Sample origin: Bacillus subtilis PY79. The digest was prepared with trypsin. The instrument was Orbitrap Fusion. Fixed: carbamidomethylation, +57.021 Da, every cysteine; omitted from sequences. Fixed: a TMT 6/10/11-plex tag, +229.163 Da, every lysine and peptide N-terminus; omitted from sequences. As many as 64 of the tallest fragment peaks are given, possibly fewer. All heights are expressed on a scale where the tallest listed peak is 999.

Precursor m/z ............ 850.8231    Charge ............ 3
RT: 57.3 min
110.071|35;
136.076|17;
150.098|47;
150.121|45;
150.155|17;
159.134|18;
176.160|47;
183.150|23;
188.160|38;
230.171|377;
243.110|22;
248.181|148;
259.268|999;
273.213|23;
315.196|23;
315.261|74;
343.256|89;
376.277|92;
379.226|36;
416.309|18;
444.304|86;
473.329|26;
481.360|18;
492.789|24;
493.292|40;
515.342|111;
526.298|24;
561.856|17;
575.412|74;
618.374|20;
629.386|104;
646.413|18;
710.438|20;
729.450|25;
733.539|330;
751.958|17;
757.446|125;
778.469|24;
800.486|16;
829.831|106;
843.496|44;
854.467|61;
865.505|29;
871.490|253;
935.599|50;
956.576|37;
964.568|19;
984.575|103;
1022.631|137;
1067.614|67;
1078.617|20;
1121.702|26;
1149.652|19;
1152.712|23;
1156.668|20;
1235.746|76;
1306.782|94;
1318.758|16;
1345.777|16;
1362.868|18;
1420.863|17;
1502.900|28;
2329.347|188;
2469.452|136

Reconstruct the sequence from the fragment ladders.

The precursor's neutral mass is 2549.447 Da, given m/z 850.8231 and charge 3+.

y series, read from the C-terminus, starting from water plus a proton (19.018):
y1 376.277: +357.259 = K(+229.16)
y2 733.539: +357.262 = K(+229.16)
y4 935.599: +202.060 = a gap (could be A + M, or D + S, in either order)
y5 1022.631: +87.032 = S
y6 1121.702: +99.071 = V
y7 1235.746: +114.044 = N
y8 1306.782: +71.036 = A
MH+ exceeds the last y ion by 1243.67, corresponding to a gap (residues unknown)

b series, N-terminal end first, starting from the mass of a proton (1.007):
b1 343.256: +342.249 = L/I with the terminal +229.16
b2 444.304: +101.048 = T
b3 515.342: +71.038 = A
b4 629.386: +114.044 = N
b5 757.446: +128.060 = Q
b6 871.490: +114.044 = N
b7 984.575: +113.085 = L/I

Joining the ladders at b 984.575 and y 1306.782: 260.11 = a gap (could be L/I + M(+15.99), or P + Y, in either order)

Result: LTANQNL<260.11>ANVS<202.060>KK, incomplete where a mass is shown. I and L are not distinguished.

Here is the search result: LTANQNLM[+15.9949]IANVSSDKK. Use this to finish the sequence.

260.11 = M[+15.9949]I (calculated 260.119)
202.060 = SD (calculated 202.059)
Total: 2549.446 Da calculated, 2549.447 Da from the precursor.

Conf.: 99%
Fragment assignments:
230.171 → tag ion
315.261 → a1
343.256 → b1
376.277 → y1
416.309 → a2
444.304 → b2
515.342 → b3
618.374 → y7(2+)
629.386 → b4
710.438 → y9(2+)
729.450 → a5
733.539 → y2
757.446 → b5
843.496 → a6
854.467 → b6-17
871.490 → b6
935.599 → y4
956.576 → a7
984.575 → b7
1022.631 → y5
1067.614 → b8-64
1121.702 → y6
1235.746 → y7
1306.782 → y8
1502.900 → y10-64